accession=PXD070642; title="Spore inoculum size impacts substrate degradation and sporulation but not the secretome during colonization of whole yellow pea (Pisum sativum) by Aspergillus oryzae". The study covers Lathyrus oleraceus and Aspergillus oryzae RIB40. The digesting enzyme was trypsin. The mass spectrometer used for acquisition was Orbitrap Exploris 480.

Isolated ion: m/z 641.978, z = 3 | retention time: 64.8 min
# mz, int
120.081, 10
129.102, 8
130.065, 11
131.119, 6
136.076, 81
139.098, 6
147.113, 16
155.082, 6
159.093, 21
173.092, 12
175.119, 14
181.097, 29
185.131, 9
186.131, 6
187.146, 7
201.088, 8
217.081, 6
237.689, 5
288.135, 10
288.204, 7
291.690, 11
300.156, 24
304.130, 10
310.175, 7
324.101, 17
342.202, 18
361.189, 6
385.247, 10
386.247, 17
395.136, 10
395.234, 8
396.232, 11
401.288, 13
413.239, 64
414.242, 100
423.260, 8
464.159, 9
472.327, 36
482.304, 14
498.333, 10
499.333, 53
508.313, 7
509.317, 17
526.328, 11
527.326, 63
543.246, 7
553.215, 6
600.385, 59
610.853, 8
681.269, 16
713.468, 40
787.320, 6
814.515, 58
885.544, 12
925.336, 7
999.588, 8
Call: YC[Carbamidomethyl]ASAQEDNATLQALLR (99%)
Molecular formula: C80H130N24O29S; Monoisotopic mass: 1922.9156 Da; Matched intensity: 37%; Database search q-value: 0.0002; From protein: DNA, SC111 (AO090701000344, Q2U8P6); Protein's organism: Aspergillus oryzae; Observed mass: 1922.912 Da; Stretches of unproven order: Y1-C2, S4-A5, E7-D8
Assigned peaks: 136.076: imm(Y) | 600.385: y5 | 814.515: y7 | 713.468: y6 | 472.327: y4 | 324.101: b2 | 681.269: b6 | 175.119: y1 | 401.288: y3 | 885.544: y8 | 395.136: b3 | 464.159: b4-18 | 999.588: y9 | 288.204: y2 | 925.336: b8 | 553.215: b5